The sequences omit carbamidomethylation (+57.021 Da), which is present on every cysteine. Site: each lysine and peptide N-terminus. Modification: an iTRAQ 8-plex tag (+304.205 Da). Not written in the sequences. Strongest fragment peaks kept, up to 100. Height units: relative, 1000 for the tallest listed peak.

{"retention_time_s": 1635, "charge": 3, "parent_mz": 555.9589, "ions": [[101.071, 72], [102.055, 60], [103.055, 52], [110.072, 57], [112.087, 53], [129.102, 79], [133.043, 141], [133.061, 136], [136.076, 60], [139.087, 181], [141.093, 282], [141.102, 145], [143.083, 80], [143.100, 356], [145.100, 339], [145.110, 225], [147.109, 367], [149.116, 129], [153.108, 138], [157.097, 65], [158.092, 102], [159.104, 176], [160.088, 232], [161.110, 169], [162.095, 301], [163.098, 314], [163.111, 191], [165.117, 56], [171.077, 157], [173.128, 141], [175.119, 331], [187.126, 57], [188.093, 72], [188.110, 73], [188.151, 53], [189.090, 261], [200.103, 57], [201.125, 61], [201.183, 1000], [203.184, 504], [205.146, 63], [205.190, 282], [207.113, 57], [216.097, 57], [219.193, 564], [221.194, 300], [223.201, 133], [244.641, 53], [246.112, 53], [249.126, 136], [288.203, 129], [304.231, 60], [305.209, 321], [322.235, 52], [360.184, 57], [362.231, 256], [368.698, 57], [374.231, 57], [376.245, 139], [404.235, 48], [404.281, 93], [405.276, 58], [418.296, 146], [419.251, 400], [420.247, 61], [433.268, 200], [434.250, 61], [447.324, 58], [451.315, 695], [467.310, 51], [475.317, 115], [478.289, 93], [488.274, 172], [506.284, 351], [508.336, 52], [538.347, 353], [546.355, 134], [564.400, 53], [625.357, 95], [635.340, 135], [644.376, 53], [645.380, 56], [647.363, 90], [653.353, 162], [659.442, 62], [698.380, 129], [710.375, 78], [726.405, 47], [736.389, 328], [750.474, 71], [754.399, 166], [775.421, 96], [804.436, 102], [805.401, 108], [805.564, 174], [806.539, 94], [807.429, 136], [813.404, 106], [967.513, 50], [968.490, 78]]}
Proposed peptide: NSFTVDCSK
Confidence: 99%
Modified residues: only the fixed ones; Error: -6.3 ppm; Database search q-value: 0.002
Interpreted peaks:
451.315 y(1)
419.251 b(1)
538.347 y(2)
506.284 b(2)
736.389 b(4)-H2O
305.209 cleaved tag
488.274 b(2)-H2O
754.399 b(4)
653.353 b(3)
133.043 imm(C(cam))
635.340 b(3)-H2O
698.380 y(3)
813.404 y(4)
625.357 a(3)
478.289 a(2)
968.490 b(6)
726.405 a(4)

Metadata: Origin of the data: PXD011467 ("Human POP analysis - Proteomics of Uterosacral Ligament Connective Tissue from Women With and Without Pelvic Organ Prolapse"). The sample material stems from Homo sapiens. Conditions of this sample: material: uterosacral ligament connective tissue. Proteolytic enzyme: trypsin. Tandem mass spectra were obtained on Q Exactive.